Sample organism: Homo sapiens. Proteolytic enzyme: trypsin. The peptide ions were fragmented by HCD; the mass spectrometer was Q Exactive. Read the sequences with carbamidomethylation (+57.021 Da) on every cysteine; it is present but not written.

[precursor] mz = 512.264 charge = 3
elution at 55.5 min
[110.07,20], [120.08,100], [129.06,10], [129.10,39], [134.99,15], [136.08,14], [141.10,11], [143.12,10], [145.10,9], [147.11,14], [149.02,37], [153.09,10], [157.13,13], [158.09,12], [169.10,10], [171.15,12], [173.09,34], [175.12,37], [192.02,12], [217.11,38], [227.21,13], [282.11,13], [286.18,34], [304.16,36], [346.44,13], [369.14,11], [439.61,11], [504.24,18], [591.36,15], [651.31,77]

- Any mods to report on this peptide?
  Nope.

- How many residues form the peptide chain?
  The peptide is 14 residues long.

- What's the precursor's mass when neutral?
  It comes to 1533.770 Da, via (m/z − 1.00728) × 3.

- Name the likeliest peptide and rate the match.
  TALLPSDSVFAEER - 99%

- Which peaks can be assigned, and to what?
  120.08 Imm-F
145.10 a2
158.09 y1-NH3
173.09 b2
175.12 y1
217.11 y3++
286.18 b3
304.16 y2
504.24 y4
651.31 y5